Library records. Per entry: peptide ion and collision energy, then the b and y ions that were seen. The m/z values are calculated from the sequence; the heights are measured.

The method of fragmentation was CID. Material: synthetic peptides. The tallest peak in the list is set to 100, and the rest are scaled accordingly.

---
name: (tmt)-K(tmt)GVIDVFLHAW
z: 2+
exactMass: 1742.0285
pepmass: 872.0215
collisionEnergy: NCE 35
mz_values: [1330.850,1217.766,1156.615,1070.697,1000.525,971.629,887.441,856.602,772.414,769.977,743.518,734.458,673.346,665.929,644.450,609.387,587.428,535.852,526.277,486.318,413.193]
intensity_values: [49,18,3,13,2,36,1,6,15,85,4,94,4,100,1,50,4,9,3,16,11]
assignment: ["b8","b7","y10","b6","y8","b5","y7","b4","y6","b10^2","b3","b9^2","y5","b8^2","b2","b7^2","b1","b6^2","y4","b5^2","y3"]

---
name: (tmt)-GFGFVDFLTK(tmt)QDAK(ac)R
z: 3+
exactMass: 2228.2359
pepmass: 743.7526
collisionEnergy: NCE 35
mz_values: [1230.737,1213.646,1117.653,1112.598,1028.069,1016.605,999.514,972.033,943.017,907.498,898.499,869.988,852.445,849.985,796.454,785.955,737.418,689.406,659.347,638.350,615.872,559.330,531.289,508.806,491.282,434.260,416.262,345.224,287.192]
intensity_values: [1,2,4,3,13,4,7,12,5,100,10,3,60,10,2,17,2,100,4,7,6,7,3,6,3,2,30,2,1]
assignment: ["y8","b9","y7","b8","b14^2","y6","b7","y14^2","b13^2","b12^2","y13^2","y12^2","b6","b11^2","y11^2","b10^2","b5","y9^2","y5","b4","y8^2","y7^2","y4","y6^2","b3","b2","y3","y2","b1"]

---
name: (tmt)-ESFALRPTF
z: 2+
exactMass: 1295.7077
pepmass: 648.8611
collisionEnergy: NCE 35
mz_values: [938.509,933.536,851.477,777.434,704.409,664.350,633.372,593.313,566.322,520.288,515.798,467.271,446.245,364.187,359.213,267.134]
intensity_values: [40,12,12,31,12,40,13,19,33,8,6,100,12,17,21,6]
assignment: ["y8","b6","y7","b5","y6","b4","y5","b3","b8^2","y4","b7^2","b6^2","b2","y3","b1","y2"]

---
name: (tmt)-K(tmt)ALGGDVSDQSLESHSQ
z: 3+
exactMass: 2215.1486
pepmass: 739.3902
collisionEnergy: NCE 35
mz_values: [1216.544,1117.476,1099.688,1035.547,1030.444,1000.619,992.031,923.502,915.417,879.986,828.571,815.464,787.358,771.549,758.922,723.311,715.406,700.326,694.800,666.289,658.465,651.377,608.776,593.863,587.428,550.347,500.813,458.199,443.300,414.789,386.278,371.167,329.736,294.218,234.108]
intensity_values: [6,3,3,5,12,5,3,55,22,100,2,28,6,3,33,11,16,6,3,8,6,89,2,17,9,20,45,12,3,3,6,5,3,3,2]
assignment: ["y11","y10","b7","b16^2","y9","b6","b15^2","b14^2","y8","b13^2","b4","b12^2","y7","b3","b11^2","y14^2","b10^2","y6","y13^2","y12^2","b2","b9^2","y11^2","b8^2","b1","b7^2","b6^2","y4","b5^2","b4^2","b3^2","y3","b2^2","b1^2","y2"]

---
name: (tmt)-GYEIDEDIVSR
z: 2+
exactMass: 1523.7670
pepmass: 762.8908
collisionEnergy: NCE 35
mz_values: [1350.663,1263.631,1238.590,1164.562,1075.527,1051.478,946.484,936.451,833.400,807.409,718.373,692.382,589.330,579.298,474.303,473.746,450.255,361.219,287.192,262.151]
intensity_values: [7,10,5,16,8,100,19,14,9,75,66,15,17,28,85,3,8,3,4,2]
assignment: ["b10","b9","y10","b8","y9","b7","y8","b6","y7","b5","y6","b4","y5","b3","y4","y8^2","b2","y3","b1","y2"]

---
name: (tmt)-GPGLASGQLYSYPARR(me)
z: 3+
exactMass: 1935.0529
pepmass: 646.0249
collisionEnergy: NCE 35
mz_values: [1423.742,1260.679,1173.646,1039.568,1010.583,926.484,897.499,874.470,825.442,776.915,769.441,763.421,748.404,712.419,691.862,676.389,656.344,625.387,612.828,584.317,554.350,520.288,513.326,463.746,441.266,416.273,382.214,345.236,338.698,287.192,257.166,189.135]
intensity_values: [2,2,2,2,22,6,54,49,5,3,12,11,14,19,9,8,5,100,5,7,47,9,22,11,15,1,8,2,13,11,11,3]
assignment: ["b12","b11","b10","y8","b9","y7","b8","b15^2","y15^2","y14^2","b7","y6","y13^2","b6","y12^2","y5","y11^2","b5","y10^2","y9^2","b4","y8^2","y4","y7^2","b3","y3","y6^2","y2","y5^2","b1","y4^2","y1"]

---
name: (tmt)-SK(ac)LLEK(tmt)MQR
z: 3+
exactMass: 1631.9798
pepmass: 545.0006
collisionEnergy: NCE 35
mz_values: [1033.603,920.518,842.518,791.476,729.941,713.476,665.912,658.900,600.392,573.847,517.305,487.308,460.763,434.218,396.242,357.242,317.202,303.178,300.700,244.158,175.119]
intensity_values: [1,2,18,3,100,10,43,12,81,11,10,23,4,4,46,2,3,2,3,2,10]
assignment: ["y6","y5","b5","y4","b8^2","b4","b7^2","y8^2","b3","y7^2","y6^2","b2","y5^2","y3","y4^2","b4^2","b1","y2","b3^2","b2^2","y1"]